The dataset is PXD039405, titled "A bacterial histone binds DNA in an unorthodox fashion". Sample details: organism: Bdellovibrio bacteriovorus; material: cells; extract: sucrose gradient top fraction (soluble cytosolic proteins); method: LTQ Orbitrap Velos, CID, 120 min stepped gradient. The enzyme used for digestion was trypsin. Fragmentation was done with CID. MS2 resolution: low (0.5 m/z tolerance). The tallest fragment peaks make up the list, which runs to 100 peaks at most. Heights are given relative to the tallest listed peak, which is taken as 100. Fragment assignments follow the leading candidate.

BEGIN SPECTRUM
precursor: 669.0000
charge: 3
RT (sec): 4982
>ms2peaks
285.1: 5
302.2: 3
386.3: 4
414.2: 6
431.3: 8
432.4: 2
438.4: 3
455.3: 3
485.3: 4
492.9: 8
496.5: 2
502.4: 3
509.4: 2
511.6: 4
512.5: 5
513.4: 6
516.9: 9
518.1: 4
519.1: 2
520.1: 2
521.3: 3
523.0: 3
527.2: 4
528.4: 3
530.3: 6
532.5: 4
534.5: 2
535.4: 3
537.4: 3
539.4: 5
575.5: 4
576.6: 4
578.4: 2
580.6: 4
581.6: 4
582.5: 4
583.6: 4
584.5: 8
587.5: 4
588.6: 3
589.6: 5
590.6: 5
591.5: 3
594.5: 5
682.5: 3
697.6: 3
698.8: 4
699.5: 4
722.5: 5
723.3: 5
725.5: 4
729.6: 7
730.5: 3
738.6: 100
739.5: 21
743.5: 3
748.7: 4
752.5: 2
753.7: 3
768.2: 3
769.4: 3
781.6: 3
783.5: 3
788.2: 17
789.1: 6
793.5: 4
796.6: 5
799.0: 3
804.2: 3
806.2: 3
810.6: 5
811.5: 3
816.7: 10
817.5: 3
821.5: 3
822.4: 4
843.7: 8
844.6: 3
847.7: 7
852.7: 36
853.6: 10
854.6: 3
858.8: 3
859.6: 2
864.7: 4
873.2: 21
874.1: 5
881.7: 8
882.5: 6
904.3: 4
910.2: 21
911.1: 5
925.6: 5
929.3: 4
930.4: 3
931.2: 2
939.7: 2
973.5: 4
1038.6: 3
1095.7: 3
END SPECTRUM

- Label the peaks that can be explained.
  y13^2+: 738.6
y15^2+: 852.7
y16^2+: 910.2
b15-NH3^2+: 873.2
y14^2+: 788.2
b4: 530.3
y5: 485.3

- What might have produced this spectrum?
  WDEVPQIDRDHEGALPK
Chance of being right: 0.99

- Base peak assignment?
  That's y13^2+ at m/z 738.6, in other words the last 13 residues (PQIDRDHEGALPK), charge 2+.

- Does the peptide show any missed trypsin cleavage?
  1 missed, following R9.

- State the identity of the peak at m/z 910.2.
  Ion: y16^2+. m/z: 910.2. Corresponds to the last 16 residues (DEVPQIDRDHEGALPK), charge 2+.

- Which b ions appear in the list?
  b4.